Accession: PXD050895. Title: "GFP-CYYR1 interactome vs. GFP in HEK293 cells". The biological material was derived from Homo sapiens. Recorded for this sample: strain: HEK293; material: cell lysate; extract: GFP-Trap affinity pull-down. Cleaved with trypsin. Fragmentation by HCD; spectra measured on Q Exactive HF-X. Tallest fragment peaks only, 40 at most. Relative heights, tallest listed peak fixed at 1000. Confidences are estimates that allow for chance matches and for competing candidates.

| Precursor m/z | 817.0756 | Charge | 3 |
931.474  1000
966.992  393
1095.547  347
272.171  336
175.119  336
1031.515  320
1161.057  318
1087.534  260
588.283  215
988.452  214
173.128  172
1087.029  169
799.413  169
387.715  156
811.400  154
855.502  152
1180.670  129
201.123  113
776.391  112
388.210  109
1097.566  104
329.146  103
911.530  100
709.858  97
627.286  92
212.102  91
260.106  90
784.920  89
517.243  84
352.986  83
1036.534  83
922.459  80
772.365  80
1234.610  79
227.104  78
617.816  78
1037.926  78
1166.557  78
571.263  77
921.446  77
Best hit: KMQEAPESATVIFAGDTNLRDR
Estimated probability: 0.90
Other possibilities: n/a
PTMs: none
Formula: C103H169N31O36S
Calculated monoisotopic mass: 2448.2067 Da
Error: -0.7 ppm
Order not fixed by the main ion series: P6-D16, T17-D21
Ion assignments:
173.128: int. TV-CO
175.119: y1
201.123: int. TV
227.104: int. PE
260.106: int. MQ
329.146: int. QEA
387.715: y6²⁺
517.243: b4
571.263: b5-NH3
588.283: b5
811.400: p-NH3³⁺
922.459: y17-H2O²⁺
931.474: y17²⁺
966.992: y18²⁺
1031.515: y19²⁺
1087.029: y20-NH3²⁺
1087.534: y20-NH3²⁺+i
1095.547: y20²⁺
1161.057: y21²⁺